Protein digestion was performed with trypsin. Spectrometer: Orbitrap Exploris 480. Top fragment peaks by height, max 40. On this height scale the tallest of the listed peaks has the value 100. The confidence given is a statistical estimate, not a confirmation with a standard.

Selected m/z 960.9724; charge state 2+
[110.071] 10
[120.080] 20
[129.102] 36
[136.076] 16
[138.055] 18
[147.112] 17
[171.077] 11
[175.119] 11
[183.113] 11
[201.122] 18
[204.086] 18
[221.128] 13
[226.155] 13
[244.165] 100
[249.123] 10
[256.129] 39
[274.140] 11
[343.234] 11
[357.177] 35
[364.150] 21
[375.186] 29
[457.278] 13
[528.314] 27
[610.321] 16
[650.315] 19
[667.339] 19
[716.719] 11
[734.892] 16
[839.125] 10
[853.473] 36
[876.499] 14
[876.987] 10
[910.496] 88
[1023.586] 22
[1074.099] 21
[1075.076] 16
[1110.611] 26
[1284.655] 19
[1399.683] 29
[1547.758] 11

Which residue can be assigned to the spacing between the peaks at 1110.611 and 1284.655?
The two peaks differ by 174.044; this matches cysteine (C) with propionamide, residue mass 174.046.

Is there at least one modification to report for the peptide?
Yes. Reportable: propionamide on C7.

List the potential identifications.
- SSVTFDC(pam)SLGPEVANVPK (90%)

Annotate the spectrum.
147.112 y1, 244.165 y2, 343.234 y3, 457.278 y4, 528.314 y5, 853.473 y8, 910.496 y9, 1023.586 y10, 1110.611 y11, 1284.655 y12, 1399.683 y13, 274.140 b3, 375.186 b4, 129.102 y1-H2O, 226.155 y2-H2O, 256.129 b3-H2O, 357.177 b4-H2O, 183.113 int(VT-H2O), 201.122 int(VT), 221.128 int(TF-CO), 249.123 int(TF), 364.150 int(TFD), 610.321 int(PEVANV), 120.080 immonium F

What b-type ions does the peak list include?
b3 and b4.

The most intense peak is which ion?
For m/z 244.165, the assignment is y2: the last 2 residues (PK), charge 1+.